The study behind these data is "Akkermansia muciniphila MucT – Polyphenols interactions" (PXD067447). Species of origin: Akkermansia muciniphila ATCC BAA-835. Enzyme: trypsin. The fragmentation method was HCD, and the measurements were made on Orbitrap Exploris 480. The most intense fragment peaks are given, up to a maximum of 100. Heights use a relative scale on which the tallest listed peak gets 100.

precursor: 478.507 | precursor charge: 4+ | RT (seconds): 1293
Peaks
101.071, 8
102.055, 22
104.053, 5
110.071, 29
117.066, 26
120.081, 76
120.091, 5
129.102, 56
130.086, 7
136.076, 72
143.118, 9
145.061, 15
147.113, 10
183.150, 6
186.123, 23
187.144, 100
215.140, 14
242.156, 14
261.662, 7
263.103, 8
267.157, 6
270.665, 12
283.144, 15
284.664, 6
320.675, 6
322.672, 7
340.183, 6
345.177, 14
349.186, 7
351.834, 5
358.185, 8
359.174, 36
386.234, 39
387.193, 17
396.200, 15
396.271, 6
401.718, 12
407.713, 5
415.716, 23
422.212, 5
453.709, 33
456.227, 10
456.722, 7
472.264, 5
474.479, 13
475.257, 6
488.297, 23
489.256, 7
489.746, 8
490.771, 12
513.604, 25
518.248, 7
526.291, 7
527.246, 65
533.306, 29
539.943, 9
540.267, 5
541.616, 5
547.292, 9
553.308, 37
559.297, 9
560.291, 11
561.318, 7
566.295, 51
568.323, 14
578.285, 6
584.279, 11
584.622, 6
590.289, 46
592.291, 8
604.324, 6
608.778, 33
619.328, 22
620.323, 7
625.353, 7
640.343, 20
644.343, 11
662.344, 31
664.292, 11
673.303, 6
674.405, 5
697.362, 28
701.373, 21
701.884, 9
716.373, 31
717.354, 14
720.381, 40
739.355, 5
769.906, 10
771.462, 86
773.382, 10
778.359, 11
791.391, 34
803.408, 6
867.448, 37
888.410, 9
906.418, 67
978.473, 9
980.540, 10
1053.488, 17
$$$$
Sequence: TLGTHNGLHLFTMGQRK, 0.99
Chemical formula: C83H135N27O23S
Calculated monoisotopic mass: 1909.9945 Da
Backbone bonds with an ion: 12 of 16
Source protein: tRNA-specific 2-thiouridylase MnmA (mnmA, B2UPK4)
Neutral mass: 1909.999 Da
Order not shown by the fragments: T1-L2, G7-L8, G14-R16
Ions assigned: y1 at 147.113, y4 at 488.297, y5 at 619.328, y6 at 720.381, y7 at 867.448, y8 at 980.540, y8++ at 490.771, y9++ at 559.297, y11++ at 644.343, y12++ at 701.373, y13++ at 769.906, y13+++ at 513.604, y14+++ at 547.292, y15+++ at 566.295, b2 at 215.140, y1-H2O at 129.102, y1-NH3 at 130.086, b7-NH3 at 664.292, a2 at 187.144, HNGL internal at 422.212, immonium Q at 101.071, immonium M at 104.053, immonium H at 110.071, immonium F at 120.081
Probably mixed in: GSGRPLEYFDEETREK (4+, m/z 478.98): b2 at 145.061, b4 at 358.185, y4 at 533.306, b6 at 568.323, y5 at 662.344, b7 at 697.362, y6 at 791.391, y7 at 906.418, y8 at 1053.488